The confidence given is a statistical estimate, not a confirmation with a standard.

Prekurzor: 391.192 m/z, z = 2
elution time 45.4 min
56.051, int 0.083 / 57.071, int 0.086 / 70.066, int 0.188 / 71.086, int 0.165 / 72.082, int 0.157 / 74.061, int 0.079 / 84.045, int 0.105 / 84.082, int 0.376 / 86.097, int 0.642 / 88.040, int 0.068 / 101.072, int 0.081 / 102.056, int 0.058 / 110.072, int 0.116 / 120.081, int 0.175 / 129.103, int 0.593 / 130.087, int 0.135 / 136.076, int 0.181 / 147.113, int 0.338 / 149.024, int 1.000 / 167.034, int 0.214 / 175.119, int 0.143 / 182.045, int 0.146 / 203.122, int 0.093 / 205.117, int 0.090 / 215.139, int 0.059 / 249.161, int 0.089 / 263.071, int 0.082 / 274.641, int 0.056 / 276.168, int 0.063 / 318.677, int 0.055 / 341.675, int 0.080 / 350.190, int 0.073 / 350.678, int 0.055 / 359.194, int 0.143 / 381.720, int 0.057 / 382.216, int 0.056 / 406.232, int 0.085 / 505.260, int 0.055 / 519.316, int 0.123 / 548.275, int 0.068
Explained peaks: 74.061 immonium T, 84.082 immonium K-NH3, 86.097 immonium L/I, 88.040 a1, 129.103 y1-H2O, 130.087 y1-NH3, 147.113 y1, 263.071 b2, 359.194 p-CH4SO^2, 406.232 y4, 519.316 y5
What it could be: {"DM(ox)LSTAK": "fairly high, 95%"}
Chemical formula: C31H56N8O13S
Calculated monoisotopic mass: 780.3688 Da
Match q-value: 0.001
Source protein: Long-chain-fatty-acid--CoA ligase 4 (FAA4, P47912)
Protein positions: 634-640
Taxon: Saccharomyces cerevisiae
Observed mass: 780.369 Da
Residues the ladder does not order: D1-M2, S4-A6

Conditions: The sample analysed here came from Saccharomyces cerevisiae. Conditions of this sample: treatment: anti-FLAG pull-down (bait Xrn1-FLAG); extract: SDS-PAGE in-gel tryptic digest. Enzyme used for proteolysis: trypsin. Instrument: Q Exactive; fragmentation: HCD.